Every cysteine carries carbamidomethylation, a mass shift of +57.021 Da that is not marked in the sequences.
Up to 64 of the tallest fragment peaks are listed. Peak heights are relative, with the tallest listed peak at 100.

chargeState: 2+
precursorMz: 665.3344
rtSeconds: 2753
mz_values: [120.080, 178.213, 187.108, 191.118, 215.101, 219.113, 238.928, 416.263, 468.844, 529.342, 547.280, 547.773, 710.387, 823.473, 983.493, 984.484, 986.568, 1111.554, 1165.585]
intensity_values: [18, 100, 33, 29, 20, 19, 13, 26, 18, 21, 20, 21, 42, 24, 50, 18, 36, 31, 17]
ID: AFQCLSK[+114.0429]AYK
How sure: medium, 70%
Other possibilities: AFQCLSKAYK[+114.0429], very low, 15%
Positional isomers that this scan does not fully resolve.
Protein match: Tetratricopeptide repeat protein 27 (TTC27, Q6P3X3)
Residues: 733-742
Peak identities (best match):
120.08 immonium F
191.12 a2
219.11 b2
547.28 y8-18^2
547.77 y8-17^2
710.39 y5
823.47 y6
983.49 y7
1111.55 y8

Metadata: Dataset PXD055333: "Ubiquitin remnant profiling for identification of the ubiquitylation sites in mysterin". The sample under study is from Homo sapiens. Conditions of this sample: strain: HEK293T; material: cells; genotype: mysterin RING finger and RZ finger mutant (H4014N/H4509A) overexpression; extract: K-ε-GG ubiquitin remnant peptide enrichment. Peptides were produced with trypsin as the protease. The mass spectrometer used was Orbitrap Fusion Lumos, with HCD as the fragmentation method.